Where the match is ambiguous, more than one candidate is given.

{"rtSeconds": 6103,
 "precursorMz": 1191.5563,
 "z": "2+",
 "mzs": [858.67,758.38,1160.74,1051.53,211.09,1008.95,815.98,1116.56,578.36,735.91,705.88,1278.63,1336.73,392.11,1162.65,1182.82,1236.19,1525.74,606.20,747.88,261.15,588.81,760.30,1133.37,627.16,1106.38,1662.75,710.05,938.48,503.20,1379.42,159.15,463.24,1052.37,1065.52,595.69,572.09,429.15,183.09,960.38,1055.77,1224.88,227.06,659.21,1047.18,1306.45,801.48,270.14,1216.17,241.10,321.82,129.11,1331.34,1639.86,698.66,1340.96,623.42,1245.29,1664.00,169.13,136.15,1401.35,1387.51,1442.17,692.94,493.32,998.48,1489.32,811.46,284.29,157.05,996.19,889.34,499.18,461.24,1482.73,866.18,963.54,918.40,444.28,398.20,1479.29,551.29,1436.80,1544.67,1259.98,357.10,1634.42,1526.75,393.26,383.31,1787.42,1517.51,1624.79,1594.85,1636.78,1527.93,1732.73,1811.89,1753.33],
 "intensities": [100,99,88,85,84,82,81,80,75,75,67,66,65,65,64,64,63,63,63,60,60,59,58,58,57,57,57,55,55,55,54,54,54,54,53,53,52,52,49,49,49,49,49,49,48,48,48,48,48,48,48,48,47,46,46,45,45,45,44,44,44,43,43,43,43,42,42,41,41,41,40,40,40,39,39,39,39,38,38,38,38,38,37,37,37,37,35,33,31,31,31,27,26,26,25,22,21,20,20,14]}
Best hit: QDSIQWVYDSLESAQEDIQK (fairly confident)
Molecular formula: C103H156N26O39
Calculated mass: 2381.1023 Da
Matched intensity: 16%
Bond coverage: 7 of 19
From protein: Phosphatidylinositol 3,4,5-trisphosphate-dependent Rac exchanger 2 protein (Prex2, Q3LAC4)
Position in protein: 743-762
Taxon: Mus musculus
Residues the ladder does not order: Q1-I4, Q5-W6, Y8-S10, L11-E12, S13-A14, Q15-E16, D17-K20
Peaks accounted for:
ion	m/z
y1-H2O	129.11
Y immonium	136.15
W immonium	159.15
b2-NH3	227.06
b4	444.28
y4	503.20
b6	758.38
y6	760.30
y8	918.40
y10	1160.74
parent-H2O++	1182.82
y13	1525.74
y13 isotope	1526.75
a14	1594.85
y14	1624.79
b15-H2O	1732.73

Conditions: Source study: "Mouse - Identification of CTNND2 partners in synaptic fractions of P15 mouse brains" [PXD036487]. Sample source (organism): Mus musculus. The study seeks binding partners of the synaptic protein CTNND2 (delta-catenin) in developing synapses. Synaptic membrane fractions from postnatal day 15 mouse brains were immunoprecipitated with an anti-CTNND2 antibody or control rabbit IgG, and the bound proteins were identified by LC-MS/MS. Conditions of this sample: strain: Swiss; material: brain synaptic membrane fraction; time: postnatal day 15. The protease used was trypsin. Tandem mass spectra were obtained on Orbitrap Fusion by means of HCD fragmentation. Expect fragment mass errors of up to 0.5 m/z.